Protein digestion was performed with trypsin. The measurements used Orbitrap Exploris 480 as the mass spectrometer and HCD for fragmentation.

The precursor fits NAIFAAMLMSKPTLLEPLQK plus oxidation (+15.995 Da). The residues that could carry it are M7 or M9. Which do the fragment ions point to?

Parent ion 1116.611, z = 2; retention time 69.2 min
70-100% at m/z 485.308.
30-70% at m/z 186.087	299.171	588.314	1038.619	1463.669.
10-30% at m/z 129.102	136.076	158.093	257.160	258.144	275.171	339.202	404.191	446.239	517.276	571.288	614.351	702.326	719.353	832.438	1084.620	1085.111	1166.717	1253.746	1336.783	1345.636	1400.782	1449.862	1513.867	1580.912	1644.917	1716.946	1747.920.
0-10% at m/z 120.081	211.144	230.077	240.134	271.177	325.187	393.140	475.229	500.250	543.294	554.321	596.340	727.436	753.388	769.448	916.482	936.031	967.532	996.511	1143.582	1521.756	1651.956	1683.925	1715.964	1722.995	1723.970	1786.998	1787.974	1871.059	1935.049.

When tested against b7 at 719.353, y12 at 1400.782 and y13 at 1513.867, the placement at M9 holds and the placement at M7 does not. So it is M9: NAIFAAMLM[+15.9949]SKPTLLEPLQK.

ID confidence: confident
Fragment annotation:
120.081: Imm-F
129.102: y1-H2O
158.093: a2
186.087: b2
211.144: internal PL
257.160: y2-H2O
258.144: y2-NH3
271.177: a3
275.171: y2
299.171: b3
339.202: internal PLQ
446.239: b4
485.308: y4
500.250: b5-NH3
517.276: b5
554.321: internal PTLLE
571.288: b6-NH3
588.314: b6
596.340: y5-H2O
614.351: y5
702.326: b7-NH3
719.353: b7
727.436: y6
832.438: b8
967.532: y17 2+
1038.619: y9
1166.717: y10
1253.746: y11
1336.783: y12-CH4SO
1400.782: y12
1449.862: y13-CH4SO
1513.867: y13
1580.912: y14-CH4SO
1644.917: y14
1683.925: b16-CH4SO
1747.920: b16